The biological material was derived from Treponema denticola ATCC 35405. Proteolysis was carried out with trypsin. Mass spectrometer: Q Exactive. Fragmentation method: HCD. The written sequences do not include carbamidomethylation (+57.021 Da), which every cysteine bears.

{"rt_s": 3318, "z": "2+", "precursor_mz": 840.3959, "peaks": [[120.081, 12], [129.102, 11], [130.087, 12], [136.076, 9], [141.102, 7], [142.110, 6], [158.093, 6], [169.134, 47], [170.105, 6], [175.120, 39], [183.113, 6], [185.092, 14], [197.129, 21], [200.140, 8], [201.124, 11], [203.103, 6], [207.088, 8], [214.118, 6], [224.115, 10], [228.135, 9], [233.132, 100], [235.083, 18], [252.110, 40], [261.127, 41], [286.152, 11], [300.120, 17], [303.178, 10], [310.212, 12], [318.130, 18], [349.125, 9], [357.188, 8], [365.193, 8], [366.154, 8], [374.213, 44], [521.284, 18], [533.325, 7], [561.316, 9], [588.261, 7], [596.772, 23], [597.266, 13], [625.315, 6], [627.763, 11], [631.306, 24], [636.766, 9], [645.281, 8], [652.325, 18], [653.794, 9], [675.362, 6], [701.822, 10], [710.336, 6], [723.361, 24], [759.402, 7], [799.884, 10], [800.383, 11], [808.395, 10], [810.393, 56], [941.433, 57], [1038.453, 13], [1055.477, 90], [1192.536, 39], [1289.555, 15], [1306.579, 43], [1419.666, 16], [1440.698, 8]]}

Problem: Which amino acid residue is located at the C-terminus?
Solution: Residue: arginine (R).

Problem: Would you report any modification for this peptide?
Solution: Yes. The peptide carries the following: oxidation on M1.

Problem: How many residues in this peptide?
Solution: 14 amino acid residues.

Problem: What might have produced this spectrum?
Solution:
* M[Oxidation]IINHNMSAMFAQR 99%

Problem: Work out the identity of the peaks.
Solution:
Imm-F	120.081
y1-NH3	158.093
y1	175.120
b2-CH4SO	197.129
int IN-CO	200.140
int NH-CO	224.115
int IN	228.135
a2	233.132
int NH	252.110
b2	261.127
y2-NH3	286.152
y2	303.178
b3-CH4SO	310.212
y3-NH3	357.188
int INH	365.193
int NHN	366.154
b3	374.213
y4	521.284
b5-CH4SO	561.316
y10-NH3(2+)	588.261
y10(2+)	596.772
b5	625.315
b11-NH3(2+)	645.281
y5	652.325
b11(2+)	653.794
b6-CH4SO	675.362
y12-NH3(2+)	701.822
y12(2+)	710.336
y6	723.361
precursor-CH4SO(2+)	808.395
y7	810.393
y8	941.433
y9-NH3	1038.453
y9	1055.477
y10	1192.536
b11-NH3	1289.555
b11	1306.579
y12	1419.666

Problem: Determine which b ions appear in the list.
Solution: b2, b3, b5 and b11.